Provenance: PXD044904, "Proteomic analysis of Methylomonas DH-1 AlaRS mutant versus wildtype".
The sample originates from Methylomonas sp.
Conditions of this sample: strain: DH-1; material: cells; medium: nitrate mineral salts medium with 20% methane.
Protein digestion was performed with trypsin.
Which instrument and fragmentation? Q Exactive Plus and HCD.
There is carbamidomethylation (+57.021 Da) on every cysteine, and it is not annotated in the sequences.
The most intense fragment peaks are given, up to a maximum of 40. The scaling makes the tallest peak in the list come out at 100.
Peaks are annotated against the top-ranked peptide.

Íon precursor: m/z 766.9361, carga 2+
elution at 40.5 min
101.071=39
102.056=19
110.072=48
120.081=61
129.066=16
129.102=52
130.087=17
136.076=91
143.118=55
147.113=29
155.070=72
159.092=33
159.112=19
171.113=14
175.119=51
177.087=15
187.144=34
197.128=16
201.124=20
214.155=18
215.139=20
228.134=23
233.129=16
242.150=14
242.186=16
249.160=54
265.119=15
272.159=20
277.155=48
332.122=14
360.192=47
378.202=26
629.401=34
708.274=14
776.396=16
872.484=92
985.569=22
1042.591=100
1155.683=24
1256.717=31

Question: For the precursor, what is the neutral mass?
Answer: First m/z − 1.00728, then × 2: 1531.858 Da.

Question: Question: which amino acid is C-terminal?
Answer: That is arginine (R).

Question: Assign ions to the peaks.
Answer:
y1: 175.119
y5: 629.401
y8: 872.484
y9: 985.569
y10: 1042.591
y11: 1155.683
y12: 1256.717
b2: 277.155
b3: 378.202
b3-18: 360.192
a2: 249.160
int(GA-28): 101.071
int(GA): 129.066
int(IG-28): 143.118
int(IG): 171.113
int(TI-28): 187.144
int(TI-18): 197.128
int(TI): 215.139
int(GIG): 228.134
int(IGA): 242.150
int(YT): 265.119
int(TIG): 272.159
imm(E): 102.056
imm(Y): 136.076

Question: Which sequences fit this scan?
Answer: IYTIGIGADEILVR
Confidence: 99%